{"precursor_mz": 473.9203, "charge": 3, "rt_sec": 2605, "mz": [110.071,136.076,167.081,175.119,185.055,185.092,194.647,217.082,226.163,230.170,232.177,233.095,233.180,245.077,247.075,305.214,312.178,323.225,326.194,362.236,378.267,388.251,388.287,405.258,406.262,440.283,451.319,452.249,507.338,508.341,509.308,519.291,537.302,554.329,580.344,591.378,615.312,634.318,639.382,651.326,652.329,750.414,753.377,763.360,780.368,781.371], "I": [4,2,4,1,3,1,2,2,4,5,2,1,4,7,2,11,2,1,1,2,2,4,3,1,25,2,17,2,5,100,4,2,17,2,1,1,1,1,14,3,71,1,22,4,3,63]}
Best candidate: (+304.21)-TMDEMGK(+304.21), 0.99
Formula: C47[13C]14H104N10[15N]4O19S2 | Calculated monoisotopic mass: 1418.7395 Da | Precursor mass error: -0.3 ppm | Share of listed intensity explained: 85% | Backbone bonds with an ion: 6 of 6 | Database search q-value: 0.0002 | From protein: Amine oxidase [flavin-containing] A (Maoa, P21396) | Observed mass: 1418.739 Da | Residues the ladder does not order: none
Annotated peaks: 508.341 = y2, 652.329 = b3, 781.371 = b4, 406.262 = b1, 753.377 = a4, 451.319 = y1, 537.302 = b2, 639.382 = y3, 305.214 = intact tag, 245.077 = internal-DE, 226.163 = y1(2+), 763.360 = b4-H2O, 509.308 = a2, 519.291 = b2-H2O, 378.267 = a1, 247.075 = internal-MD, 217.082 = internal-DE-CO, 634.318 = b3-H2O, 750.414 = y4-H2O

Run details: Taxonomy: Rattus norvegicus. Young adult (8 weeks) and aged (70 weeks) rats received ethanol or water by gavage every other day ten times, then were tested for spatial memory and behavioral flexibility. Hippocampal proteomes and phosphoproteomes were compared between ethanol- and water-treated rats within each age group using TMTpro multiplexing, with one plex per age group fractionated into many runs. Recorded for this sample: material: hippocampus; time: aged (70 weeks old at start); tmt mix: ethanol gavage and water gavage rats; fraction: 22. Protease used: trypsin. Instrument | Q Exactive HF.